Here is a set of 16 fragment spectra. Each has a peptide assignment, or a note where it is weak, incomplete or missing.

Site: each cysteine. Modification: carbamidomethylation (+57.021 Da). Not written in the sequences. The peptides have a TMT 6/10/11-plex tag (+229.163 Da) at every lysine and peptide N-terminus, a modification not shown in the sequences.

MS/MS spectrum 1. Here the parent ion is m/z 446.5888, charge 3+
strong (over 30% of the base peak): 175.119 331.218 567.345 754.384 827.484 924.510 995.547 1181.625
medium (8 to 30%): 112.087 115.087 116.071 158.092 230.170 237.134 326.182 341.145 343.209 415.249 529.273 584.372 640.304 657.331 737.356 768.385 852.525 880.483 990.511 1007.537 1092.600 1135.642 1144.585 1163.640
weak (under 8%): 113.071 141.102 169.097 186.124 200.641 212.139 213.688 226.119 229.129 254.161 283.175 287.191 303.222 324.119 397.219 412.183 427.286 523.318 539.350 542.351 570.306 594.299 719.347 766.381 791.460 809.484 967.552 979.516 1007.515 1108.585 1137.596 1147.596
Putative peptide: TPRPQDAPAR
Certainty: 99%
Backbone bonds with an ion: 8 of 9; Protein's organism: Homo sapiens; Measured neutral mass: 1336.745 Da
Labelled peaks: 175.119 is y1, 343.209 is y3, 529.273 is y5, 657.331 is y6, 754.384 is y7, 1007.537 is y9, 331.218 is b1, 584.372 is b3, 809.484 is b5, 924.510 is b6, 995.547 is b7, 1092.600 is b8, 1163.640 is b9, 158.092 is y1-NH3, 229.129 is y2-NH3, 326.182 is y3-NH3, 397.219 is y4-NH3, 640.304 is y6-NH3, 737.356 is y7-NH3, 990.511 is y9-NH3, 567.345 is b3-NH3, 303.222 is a1, 967.552 is a7, 1135.642 is a9, 141.102 is internal AP-CO, 169.097 is internal AP, 226.119 is internal PQ, 254.161 is internal PR, 341.145 is internal PQD, 412.183 is internal PQDA, 594.299 is internal PRPQD, 112.087 is imm. R-NH3, 230.170 is cleaved tag

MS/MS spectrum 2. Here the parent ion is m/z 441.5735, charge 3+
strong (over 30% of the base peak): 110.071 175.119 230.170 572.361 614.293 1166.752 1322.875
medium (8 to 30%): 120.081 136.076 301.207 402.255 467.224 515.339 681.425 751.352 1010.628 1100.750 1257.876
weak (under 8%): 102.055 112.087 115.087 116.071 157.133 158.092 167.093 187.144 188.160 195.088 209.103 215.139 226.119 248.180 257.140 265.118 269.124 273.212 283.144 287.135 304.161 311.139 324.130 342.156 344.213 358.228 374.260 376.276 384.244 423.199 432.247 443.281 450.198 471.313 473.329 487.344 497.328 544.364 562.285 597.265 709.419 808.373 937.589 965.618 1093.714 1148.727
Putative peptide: ATLGHFYER
Certainty: 99%
Backbone bonds with an ion: 8 of 8; Protein's organism: Homo sapiens; Measured neutral mass: 1321.699 Da
Labelled peaks: 175.119 is y1, 304.161 is y2, 467.224 is y3, 614.293 is y4, 751.352 is y5, 808.373 is y6, 301.207 is b1, 402.255 is b2, 515.339 is b3, 572.361 is b4, 709.419 is b5, 158.092 is y1-NH3, 287.135 is y2-NH3, 450.198 is y3-NH3, 597.265 is y4-NH3, 384.244 is b2-H2O, 497.328 is b3-H2O, 273.212 is a1, 374.260 is a2, 487.344 is a3, 544.364 is a4, 681.425 is a5, 167.093 is internal GH-CO, 187.144 is internal TL-CO, 195.088 is internal GH, 215.139 is internal TL, 283.144 is internal FY-CO, 311.139 is internal FY, 342.156 is internal GHF, 102.055 is imm. E, 110.071 is imm. H, 112.087 is imm. R-NH3, 120.081 is imm. F, 136.076 is imm. Y, 230.170 is cleaved tag

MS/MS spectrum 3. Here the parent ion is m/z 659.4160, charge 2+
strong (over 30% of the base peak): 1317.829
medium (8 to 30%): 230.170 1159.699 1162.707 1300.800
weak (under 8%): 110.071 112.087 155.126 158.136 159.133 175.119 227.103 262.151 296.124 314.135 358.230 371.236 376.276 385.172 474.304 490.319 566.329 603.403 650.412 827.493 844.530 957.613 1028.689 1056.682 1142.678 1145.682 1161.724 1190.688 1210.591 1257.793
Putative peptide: QKELVSR
Certainty: 90%
Backbone bonds with an ion: 5 of 6; Protein's organism: Homo sapiens; Measured neutral mass: 1316.817 Da
Labelled peaks: 175.119 is y1, 262.151 is y2, 474.304 is y4, 358.230 is b1, 844.530 is b3, 957.613 is b4, 1056.682 is b5, 1028.689 is a5, 650.412 is prec-H2O^2, 1317.829 is prec, 112.087 is imm. R-NH3, 230.170 is cleaved tag

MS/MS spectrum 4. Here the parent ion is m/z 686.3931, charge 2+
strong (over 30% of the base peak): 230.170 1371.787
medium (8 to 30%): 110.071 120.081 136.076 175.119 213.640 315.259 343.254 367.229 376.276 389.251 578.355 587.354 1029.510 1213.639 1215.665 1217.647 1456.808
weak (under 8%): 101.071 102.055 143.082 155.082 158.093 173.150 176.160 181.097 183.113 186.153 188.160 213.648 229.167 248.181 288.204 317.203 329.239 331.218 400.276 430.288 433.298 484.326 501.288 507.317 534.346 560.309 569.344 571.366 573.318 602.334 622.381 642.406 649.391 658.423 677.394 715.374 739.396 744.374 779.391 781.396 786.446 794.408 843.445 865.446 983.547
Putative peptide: AQADEVLQLR
Certainty: 80%
Not ruled out: HSELSTVTLR, 5%
Measured neutral mass: 1370.772 Da
Labelled peaks for the first candidate: 175.119 is y1, 288.204 is y2, 744.374 is b5, 843.445 is b6, 158.093 is y1-NH3, 677.394 is prec-H2O^2, 1371.787 is prec, 101.071 is imm. Q, 102.055 is imm. E, 230.170 is cleaved tag

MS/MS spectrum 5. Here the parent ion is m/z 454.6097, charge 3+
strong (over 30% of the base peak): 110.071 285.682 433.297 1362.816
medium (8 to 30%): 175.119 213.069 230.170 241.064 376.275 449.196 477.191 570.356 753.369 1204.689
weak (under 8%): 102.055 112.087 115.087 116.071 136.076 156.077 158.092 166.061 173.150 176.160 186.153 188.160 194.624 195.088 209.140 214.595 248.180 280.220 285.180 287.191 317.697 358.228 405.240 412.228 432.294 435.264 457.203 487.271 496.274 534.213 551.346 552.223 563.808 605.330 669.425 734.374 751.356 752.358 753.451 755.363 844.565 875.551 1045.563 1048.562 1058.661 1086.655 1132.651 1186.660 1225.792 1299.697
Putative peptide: QELEKTR
Certainty: 90%
Backbone bonds with an ion: 4 of 6; Measured neutral mass: 1360.807 Da
Labelled peaks: 175.119 is y1, 875.551 is y5, 358.228 is b1, 487.271 is b2, 1086.655 is b5, 158.092 is y1-NH3, 1058.661 is a5, 102.055 is imm. E, 112.087 is imm. R-NH3, 230.170 is cleaved tag

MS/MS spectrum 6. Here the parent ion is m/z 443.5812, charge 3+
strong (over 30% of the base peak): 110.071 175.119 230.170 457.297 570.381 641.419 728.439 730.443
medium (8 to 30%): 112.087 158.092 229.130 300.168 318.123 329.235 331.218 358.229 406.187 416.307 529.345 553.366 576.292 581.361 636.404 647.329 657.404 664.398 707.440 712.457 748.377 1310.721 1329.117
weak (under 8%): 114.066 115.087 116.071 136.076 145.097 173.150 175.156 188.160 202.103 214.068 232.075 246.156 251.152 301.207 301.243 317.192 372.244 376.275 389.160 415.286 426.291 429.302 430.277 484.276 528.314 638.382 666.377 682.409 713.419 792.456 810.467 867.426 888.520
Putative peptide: TIHTAGLACR
Certainty: 99%
Backbone bonds with an ion: 7 of 9; Protein's organism: Homo sapiens; Measured neutral mass: 1327.722 Da
Labelled peaks: 175.119 is y1, 406.187 is y3, 576.292 is y5, 647.329 is y6, 748.377 is y7, 331.218 is b1, 581.361 is b3, 682.409 is b4, 810.467 is b6, 158.092 is y1-NH3, 318.123 is y2-NH3, 389.160 is y3-NH3, 867.426 is y8-H2O, 426.291 is b2-H2O, 664.398 is b4-H2O, 792.456 is b6-H2O, 416.307 is a2, 553.366 is a3, 110.071 is imm. H, 112.087 is imm. R-NH3, 230.170 is cleaved tag

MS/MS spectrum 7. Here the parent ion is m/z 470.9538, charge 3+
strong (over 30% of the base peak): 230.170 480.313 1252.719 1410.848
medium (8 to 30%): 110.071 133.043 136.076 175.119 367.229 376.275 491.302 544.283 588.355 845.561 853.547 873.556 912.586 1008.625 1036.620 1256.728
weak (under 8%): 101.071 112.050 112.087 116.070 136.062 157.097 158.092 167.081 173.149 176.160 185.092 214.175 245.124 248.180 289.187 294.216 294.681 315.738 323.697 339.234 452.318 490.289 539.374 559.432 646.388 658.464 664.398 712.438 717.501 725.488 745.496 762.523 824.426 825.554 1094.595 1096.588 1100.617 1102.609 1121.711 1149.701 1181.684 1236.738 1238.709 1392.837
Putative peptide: KASQYLSR
Certainty: 99%
Backbone bonds with an ion: 7 of 7; Protein's organism: Homo sapiens; Measured neutral mass: 1409.840 Da
Labelled peaks: 175.119 is y1, 824.426 is y7, 294.216 is b1^2, 658.464 is b2, 745.496 is b3, 873.556 is b4, 1036.620 is b5, 1149.701 is b6, 1236.738 is b7, 158.092 is y1-NH3, 245.124 is y2-NH3, 559.432 is a1, 717.501 is a3, 845.561 is a4, 1008.625 is a5, 1121.711 is a6, 1410.848 is prec, 101.071 is imm. Q, 112.087 is imm. R-NH3, 136.076 is imm. Y, 230.170 is cleaved tag

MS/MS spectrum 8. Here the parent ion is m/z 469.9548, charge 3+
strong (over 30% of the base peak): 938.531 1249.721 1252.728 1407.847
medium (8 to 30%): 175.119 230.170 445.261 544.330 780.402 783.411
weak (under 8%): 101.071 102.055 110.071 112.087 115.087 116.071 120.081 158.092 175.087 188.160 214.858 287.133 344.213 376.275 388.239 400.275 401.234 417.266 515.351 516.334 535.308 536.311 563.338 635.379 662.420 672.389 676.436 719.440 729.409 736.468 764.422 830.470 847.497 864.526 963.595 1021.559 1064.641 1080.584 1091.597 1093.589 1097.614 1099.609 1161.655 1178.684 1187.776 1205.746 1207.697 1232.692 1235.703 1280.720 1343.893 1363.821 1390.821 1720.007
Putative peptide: NTVQGFKR
Certainty: 99%
Backbone bonds with an ion: 6 of 7; Protein's organism: Homo sapiens; Measured neutral mass: 1406.843 Da
Labelled peaks: 175.119 is y1, 736.468 is y4, 864.526 is y5, 963.595 is y6, 1064.641 is y7, 344.213 is b1, 445.261 is b2, 544.330 is b3, 672.389 is b4, 729.409 is b5, 158.092 is y1-NH3, 515.351 is y2-NH3, 662.420 is y3-NH3, 719.440 is y4-NH3, 847.497 is y5-NH3, 417.266 is a2, 516.334 is a3, 1407.847 is prec, 101.071 is imm. Q, 112.087 is imm. R-NH3, 120.081 is imm. F, 230.170 is cleaved tag

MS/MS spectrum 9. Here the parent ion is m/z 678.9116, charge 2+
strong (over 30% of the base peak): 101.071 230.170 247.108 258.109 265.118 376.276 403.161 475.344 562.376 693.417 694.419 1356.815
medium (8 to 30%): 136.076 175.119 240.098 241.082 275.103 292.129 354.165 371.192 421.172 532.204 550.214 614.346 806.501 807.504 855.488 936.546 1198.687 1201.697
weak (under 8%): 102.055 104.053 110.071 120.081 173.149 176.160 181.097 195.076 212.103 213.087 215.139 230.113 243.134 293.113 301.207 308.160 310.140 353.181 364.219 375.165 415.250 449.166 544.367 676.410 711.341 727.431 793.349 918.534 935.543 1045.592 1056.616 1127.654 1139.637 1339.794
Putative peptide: ANAQIQILTR
Certainty: 90%
Backbone bonds with an ion: 6 of 9; Protein's organism: Homo sapiens; Measured neutral mass: 1355.809 Da
Labelled peaks: 175.119 is y1, 1056.616 is y9, 301.207 is b1, 415.250 is b2, 614.346 is b4, 727.431 is b5, 855.488 is b6, 1356.815 is prec, 101.071 is imm. Q, 230.170 is cleaved tag

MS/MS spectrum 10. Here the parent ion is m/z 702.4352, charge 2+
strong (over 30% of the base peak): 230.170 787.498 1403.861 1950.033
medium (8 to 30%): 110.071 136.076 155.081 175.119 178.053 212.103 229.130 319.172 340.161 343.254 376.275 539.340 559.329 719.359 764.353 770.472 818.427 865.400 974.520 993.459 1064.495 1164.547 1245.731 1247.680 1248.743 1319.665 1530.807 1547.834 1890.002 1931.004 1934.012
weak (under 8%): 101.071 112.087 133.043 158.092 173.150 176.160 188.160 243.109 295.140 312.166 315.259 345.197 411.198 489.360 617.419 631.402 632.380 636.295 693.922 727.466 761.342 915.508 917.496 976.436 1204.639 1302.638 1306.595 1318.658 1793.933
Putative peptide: TNQTLQLK
Certainty: 90%
Backbone bonds with an ion: 3 of 7; Protein's organism: Homo sapiens; Measured neutral mass: 1402.856 Da
Labelled peaks: 376.275 is y1, 489.360 is y2, 617.419 is y3, 915.508 is b6, 693.922 is prec-NH3^2, 1403.861 is prec, 101.071 is imm. Q, 230.170 is cleaved tag

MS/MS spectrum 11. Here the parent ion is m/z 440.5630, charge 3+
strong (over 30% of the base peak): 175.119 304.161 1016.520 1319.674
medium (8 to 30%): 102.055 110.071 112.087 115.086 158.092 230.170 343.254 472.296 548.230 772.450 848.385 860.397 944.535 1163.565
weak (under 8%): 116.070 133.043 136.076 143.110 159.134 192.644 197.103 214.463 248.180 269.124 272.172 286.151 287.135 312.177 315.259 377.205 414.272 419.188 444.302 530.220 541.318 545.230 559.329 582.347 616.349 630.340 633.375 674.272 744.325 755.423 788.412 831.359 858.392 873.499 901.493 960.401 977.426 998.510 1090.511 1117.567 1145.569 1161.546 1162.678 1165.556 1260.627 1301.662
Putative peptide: LESGREDER
Certainty: 99%
Backbone bonds with an ion: 8 of 8; Protein's organism: Homo sapiens; Measured neutral mass: 1318.667 Da
Labelled peaks: 175.119 is y1, 304.161 is y2, 419.188 is y3, 548.230 is y4, 848.385 is y7, 977.426 is y8, 343.254 is b1, 472.296 is b2, 559.329 is b3, 616.349 is b4, 772.450 is b5, 901.493 is b6, 1016.520 is b7, 1145.569 is b8, 158.092 is y1-NH3, 286.151 is y2-H2O, 287.135 is y2-NH3, 530.220 is y4-H2O, 744.325 is y6-NH3, 831.359 is y7-NH3, 960.401 is y8-NH3, 541.318 is b3-H2O, 755.423 is b5-NH3, 998.510 is b7-H2O, 315.259 is a1, 444.302 is a2, 873.499 is a6, 1117.567 is a8, 1319.674 is prec, 102.055 is imm. E, 112.087 is imm. R-NH3, 230.170 is cleaved tag

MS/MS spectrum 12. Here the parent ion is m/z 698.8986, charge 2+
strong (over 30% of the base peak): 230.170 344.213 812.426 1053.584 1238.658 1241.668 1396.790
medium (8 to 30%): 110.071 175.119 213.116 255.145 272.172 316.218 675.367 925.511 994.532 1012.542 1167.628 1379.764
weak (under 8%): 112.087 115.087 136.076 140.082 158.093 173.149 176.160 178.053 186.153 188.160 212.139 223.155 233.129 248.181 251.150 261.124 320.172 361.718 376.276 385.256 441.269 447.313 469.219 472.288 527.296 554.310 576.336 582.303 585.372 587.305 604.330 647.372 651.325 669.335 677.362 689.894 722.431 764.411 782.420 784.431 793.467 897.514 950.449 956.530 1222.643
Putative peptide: NPYAHISIPR
Certainty: 99%
Backbone bonds with an ion: 9 of 9; Protein's organism: Homo sapiens; Measured neutral mass: 1395.783 Da
Labelled peaks: 175.119 is y1, 272.172 is y2, 385.256 is y3, 472.288 is y4, 585.372 is y5, 722.431 is y6, 361.718 is y6^2, 793.467 is y7, 956.530 is y8, 1053.584 is y9, 527.296 is y9^2, 344.213 is b1, 441.269 is b2, 604.330 is b3, 675.367 is b4, 812.426 is b5, 925.511 is b6, 1012.542 is b7, 158.093 is y1-NH3, 255.145 is y2-NH3, 587.305 is b3-NH3, 994.532 is b7-H2O, 554.310 is b8-H2O^2, 316.218 is a1, 576.336 is a3, 647.372 is a4, 784.431 is a5, 897.514 is a6, 689.894 is prec-H2O^2, 1396.790 is prec, 223.155 is internal HI-CO, 233.129 is internal PY-CO, 251.150 is internal HI, 261.124 is internal PY, 469.219 is internal PYAH, 582.303 is internal PYAHI, 669.335 is internal PYAHIS, 110.071 is imm. H, 112.087 is imm. R-NH3, 136.076 is imm. Y, 230.170 is cleaved tag

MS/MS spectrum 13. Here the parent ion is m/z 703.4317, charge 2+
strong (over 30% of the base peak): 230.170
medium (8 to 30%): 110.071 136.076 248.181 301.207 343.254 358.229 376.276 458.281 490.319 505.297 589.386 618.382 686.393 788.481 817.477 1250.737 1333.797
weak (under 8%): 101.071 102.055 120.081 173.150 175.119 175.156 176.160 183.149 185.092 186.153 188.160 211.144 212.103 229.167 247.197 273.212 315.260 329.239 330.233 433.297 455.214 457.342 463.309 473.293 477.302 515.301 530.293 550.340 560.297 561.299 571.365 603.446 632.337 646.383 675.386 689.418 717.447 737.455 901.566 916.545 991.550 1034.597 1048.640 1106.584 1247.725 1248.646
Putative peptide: QFLAQVNK
Certainty: 99%
Backbone bonds with an ion: 7 of 7; Protein's organism: Homo sapiens; Measured neutral mass: 1404.849 Da
Labelled peaks: 376.276 is y1, 490.319 is y2, 589.386 is y3, 717.447 is y4, 788.481 is y5, 901.566 is y6, 1048.640 is y7, 358.229 is b1, 505.297 is b2, 618.382 is b3, 689.418 is b4, 817.477 is b5, 916.545 is b6, 473.293 is y2-NH3, 330.233 is a1, 477.302 is a2, 101.071 is imm. Q, 120.081 is imm. F, 230.170 is cleaved tag

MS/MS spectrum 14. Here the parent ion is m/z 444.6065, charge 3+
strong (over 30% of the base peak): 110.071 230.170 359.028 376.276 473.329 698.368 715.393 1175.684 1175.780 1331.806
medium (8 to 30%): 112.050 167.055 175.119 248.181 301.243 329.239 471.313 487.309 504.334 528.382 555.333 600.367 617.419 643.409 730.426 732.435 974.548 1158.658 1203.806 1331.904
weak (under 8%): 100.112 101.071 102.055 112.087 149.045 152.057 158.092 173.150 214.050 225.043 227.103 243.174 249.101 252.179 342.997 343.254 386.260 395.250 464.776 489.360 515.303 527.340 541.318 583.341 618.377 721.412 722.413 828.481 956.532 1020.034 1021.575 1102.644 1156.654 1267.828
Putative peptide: VRDDLQK
Certainty: 99%
Backbone bonds with an ion: 6 of 6; Protein's organism: Homo sapiens; Measured neutral mass: 1330.798 Da
Labelled peaks: 376.276 is y1, 504.334 is y2, 617.419 is y3, 329.239 is b1, 243.174 is b2^2, 600.367 is b3, 715.393 is b4, 828.481 is b5, 956.532 is b6, 487.309 is y2-NH3, 583.341 is b3-NH3, 698.368 is b4-NH3, 301.243 is a1, 1331.806 is prec, 101.071 is imm. Q, 112.087 is imm. R-NH3, 230.170 is cleaved tag

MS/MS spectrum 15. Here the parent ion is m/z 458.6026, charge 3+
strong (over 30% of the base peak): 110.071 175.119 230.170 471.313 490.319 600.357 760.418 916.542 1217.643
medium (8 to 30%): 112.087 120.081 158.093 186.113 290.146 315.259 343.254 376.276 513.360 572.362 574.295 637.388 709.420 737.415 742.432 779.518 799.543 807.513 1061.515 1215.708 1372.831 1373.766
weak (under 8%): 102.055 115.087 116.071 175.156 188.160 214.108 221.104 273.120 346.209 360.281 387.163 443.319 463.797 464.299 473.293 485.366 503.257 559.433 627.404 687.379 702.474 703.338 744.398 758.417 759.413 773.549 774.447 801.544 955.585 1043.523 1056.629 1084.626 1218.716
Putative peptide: IQEHFNK
Certainty: 99%
Backbone bonds with an ion: 6 of 6; Measured neutral mass: 1372.786 Da
Labelled peaks: 376.276 is y1, 490.319 is y2, 637.388 is y3, 774.447 is y4, 343.254 is b1, 471.313 is b2, 600.357 is b3, 737.415 is b4, 473.293 is y2-NH3, 315.259 is a1, 443.319 is a2, 572.362 is a3, 709.420 is a4, 102.055 is imm. E, 110.071 is imm. H, 120.081 is imm. F, 230.170 is cleaved tag

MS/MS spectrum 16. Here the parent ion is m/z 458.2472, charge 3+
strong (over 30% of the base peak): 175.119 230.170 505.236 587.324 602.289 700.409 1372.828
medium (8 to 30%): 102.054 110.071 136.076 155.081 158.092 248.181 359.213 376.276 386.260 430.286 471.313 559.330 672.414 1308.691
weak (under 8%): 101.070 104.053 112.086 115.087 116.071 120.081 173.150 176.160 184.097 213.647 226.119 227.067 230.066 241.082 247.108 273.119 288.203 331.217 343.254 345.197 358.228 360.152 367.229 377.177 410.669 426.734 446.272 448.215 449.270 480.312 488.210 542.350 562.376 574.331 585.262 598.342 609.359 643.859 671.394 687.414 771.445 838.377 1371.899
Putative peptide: EVELAPGASDR
Certainty: 99%
Backbone bonds with an ion: 8 of 10; Protein's organism: Homo sapiens; Measured neutral mass: 1371.720 Da
Labelled peaks: 175.119 is y1, 377.177 is y3, 448.215 is y4, 505.236 is y5, 602.289 is y6, 359.213 is b1, 587.324 is b3, 700.409 is b4, 771.445 is b5, 158.092 is y1-NH3, 273.119 is y2-NH3, 360.152 is y3-NH3, 488.210 is y5-NH3, 585.262 is y6-NH3, 331.217 is a1, 430.286 is a2, 559.330 is a3, 672.414 is a4, 155.081 is internal PG, 226.119 is internal APG, 102.054 is imm. E, 112.086 is imm. R-NH3, 230.170 is cleaved tag

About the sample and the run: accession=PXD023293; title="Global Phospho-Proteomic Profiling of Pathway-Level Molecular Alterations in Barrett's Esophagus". The sample was taken from Homo sapiens. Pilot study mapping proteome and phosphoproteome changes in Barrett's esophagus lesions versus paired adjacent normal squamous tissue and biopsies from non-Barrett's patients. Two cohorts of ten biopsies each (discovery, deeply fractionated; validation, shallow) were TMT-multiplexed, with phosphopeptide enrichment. Digest: trypsin. The data come from Q Exactive HF-X. These are deconvoluted peaks, so an ion of higher charge, the precursor included, can appear at its 1+ m/z.